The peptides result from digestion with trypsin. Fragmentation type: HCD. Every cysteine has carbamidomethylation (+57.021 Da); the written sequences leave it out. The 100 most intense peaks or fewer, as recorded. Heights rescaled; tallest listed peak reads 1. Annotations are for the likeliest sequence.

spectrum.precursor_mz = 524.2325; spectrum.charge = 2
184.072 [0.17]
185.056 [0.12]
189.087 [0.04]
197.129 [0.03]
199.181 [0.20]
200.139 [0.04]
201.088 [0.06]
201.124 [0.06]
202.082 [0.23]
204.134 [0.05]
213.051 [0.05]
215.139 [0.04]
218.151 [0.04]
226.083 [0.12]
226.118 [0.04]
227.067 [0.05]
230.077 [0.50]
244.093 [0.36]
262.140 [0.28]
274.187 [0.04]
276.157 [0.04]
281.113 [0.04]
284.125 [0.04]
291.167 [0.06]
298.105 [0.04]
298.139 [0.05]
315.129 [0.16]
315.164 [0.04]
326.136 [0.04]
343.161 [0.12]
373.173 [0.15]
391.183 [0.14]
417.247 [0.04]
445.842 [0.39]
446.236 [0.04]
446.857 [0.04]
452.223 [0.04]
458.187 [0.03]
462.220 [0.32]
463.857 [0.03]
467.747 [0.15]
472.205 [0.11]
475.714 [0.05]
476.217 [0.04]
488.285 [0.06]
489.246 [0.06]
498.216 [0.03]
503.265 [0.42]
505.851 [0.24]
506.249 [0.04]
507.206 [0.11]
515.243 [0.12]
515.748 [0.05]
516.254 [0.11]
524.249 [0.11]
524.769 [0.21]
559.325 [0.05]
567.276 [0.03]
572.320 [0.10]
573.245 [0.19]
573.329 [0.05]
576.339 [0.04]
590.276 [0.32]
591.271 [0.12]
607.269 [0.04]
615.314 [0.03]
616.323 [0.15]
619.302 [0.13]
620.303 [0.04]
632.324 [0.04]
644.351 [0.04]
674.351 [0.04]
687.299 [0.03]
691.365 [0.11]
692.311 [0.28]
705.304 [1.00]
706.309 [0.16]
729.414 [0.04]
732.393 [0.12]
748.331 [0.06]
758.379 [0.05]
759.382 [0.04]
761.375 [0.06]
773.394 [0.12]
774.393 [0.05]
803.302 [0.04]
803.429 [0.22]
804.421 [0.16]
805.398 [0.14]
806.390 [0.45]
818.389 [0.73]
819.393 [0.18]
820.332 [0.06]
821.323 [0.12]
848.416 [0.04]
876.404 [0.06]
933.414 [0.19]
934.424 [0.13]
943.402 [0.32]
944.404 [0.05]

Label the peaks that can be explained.
705.304 y6, 818.389 y7, 230.077 b2, 590.276 y5, 462.220 y4, 262.140 y2, 202.082 a2, 933.414 y8, 573.245 y5-NH3, 819.393 y7 M+1, 706.309 y6 M+1, 315.129 DQA internal, 373.173 y3-H2O, 391.183 y3, 934.424 y8 M+1, 343.161 b3, 472.205 DLDQ internal, 213.051 b2-NH3, 326.136 b3-NH3, 315.164 a3, 458.187 b4, 687.299 y6-H2O

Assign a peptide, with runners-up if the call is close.
NDLDQAEDK [0.99]